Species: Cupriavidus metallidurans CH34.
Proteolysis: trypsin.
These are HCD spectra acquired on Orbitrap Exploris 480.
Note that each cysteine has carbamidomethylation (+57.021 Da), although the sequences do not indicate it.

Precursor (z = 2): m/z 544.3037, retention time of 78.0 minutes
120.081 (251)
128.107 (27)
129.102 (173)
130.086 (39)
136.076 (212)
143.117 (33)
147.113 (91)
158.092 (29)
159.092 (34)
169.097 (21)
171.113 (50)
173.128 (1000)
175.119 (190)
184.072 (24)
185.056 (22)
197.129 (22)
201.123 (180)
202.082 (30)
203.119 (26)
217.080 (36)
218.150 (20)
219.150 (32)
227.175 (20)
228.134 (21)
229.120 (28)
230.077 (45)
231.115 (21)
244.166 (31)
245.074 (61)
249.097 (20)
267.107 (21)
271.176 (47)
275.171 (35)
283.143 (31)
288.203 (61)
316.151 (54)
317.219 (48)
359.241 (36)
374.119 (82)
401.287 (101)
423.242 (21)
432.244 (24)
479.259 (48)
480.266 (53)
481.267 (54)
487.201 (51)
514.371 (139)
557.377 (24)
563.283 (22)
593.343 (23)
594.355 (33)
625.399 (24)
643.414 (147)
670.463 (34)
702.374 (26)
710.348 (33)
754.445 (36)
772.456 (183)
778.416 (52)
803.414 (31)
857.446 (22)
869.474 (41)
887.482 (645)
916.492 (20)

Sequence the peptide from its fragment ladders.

With m/z 544.3037 and charge 2+, the precursor has a neutral mass of 1086.593 Da.

In the y series, reading runs from the C-terminus and begins at water plus a proton (19.018):
y1 175.119: +156.101 = R
y2 288.203: +113.084 = L/I
y3 401.287: +113.084 = L/I
y4 514.371: +113.084 = L/I
y5 643.414: +129.043 = E
y6 772.456: +129.042 = E
y7 887.482: +115.026 = D
Gap from the last y ion to MH+: 200.12 = a gap, perhaps L/I + S, or T + V

b-ion series, N-terminus onward, starting at 1.007 (a proton):
b2 201.123: +200.116 = a gap, perhaps L/I + S, or T + V
b3 316.151: +115.028 = D

Reading, N- to C-terminus: (200.116 Da)DEELLLR (unresolved stretches are given as masses). Each L may be isoleucine.

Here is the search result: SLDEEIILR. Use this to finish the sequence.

200.116 = SL (calculated 200.116)
Total: 1086.592 Da calculated, 1086.593 Da from the precursor.

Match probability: 0.99
Peak identities:
mz,ion
175.119,y1+ +R
288.203,y2+ +L
401.287,y3+ +I
514.371,y4+ +I
643.414,y5+ +E
772.456,y6+ +E
887.482,y7+ +D
201.123,b2+ +SL
316.151,b3+ +D
158.092,y1-NH3+
271.176,y2-NH3+
625.399,y5-H2O+
754.445,y6-H2O+
869.474,y7-H2O+
173.128,a2+
227.175,int(II)
229.120,int(LD)
374.119,int(DEE)
487.201,int(LDEE)